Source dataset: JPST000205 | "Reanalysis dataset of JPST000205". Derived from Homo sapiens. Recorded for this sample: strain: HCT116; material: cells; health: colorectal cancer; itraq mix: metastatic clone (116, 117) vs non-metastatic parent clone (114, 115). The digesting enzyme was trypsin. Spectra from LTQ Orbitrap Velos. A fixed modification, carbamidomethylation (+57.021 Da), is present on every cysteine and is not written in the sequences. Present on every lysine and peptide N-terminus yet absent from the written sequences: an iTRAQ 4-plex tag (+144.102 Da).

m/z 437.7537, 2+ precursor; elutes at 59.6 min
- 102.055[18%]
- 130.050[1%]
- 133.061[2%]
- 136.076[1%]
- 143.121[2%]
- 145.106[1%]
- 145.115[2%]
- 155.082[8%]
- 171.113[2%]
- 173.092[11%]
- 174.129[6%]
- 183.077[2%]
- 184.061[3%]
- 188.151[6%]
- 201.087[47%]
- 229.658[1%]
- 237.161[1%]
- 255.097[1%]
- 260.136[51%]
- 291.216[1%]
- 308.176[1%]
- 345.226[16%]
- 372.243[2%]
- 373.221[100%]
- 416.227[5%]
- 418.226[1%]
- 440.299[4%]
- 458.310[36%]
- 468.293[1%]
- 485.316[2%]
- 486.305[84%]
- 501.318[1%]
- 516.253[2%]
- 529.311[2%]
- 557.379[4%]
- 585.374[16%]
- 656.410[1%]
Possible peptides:
* DLIVAEA 90%
PTMs: only the fixed ones | Formula: C36[13C]3H67N8[15N]O13 | Monoisotopic mass: 873.4929 Da | Error: -0.1 ppm | Share of listed intensity explained: 84% | Species: Homo sapiens | Order taken from the database: E6-A7
Annotation: b1 260.136, b2 373.221, b3 486.305, b4 585.374, b5 656.410, y2-H2O 201.087, b3-H2O 468.293, a2 345.226, a3 458.310, a4 557.379, internal VA 171.113, immonium E 102.055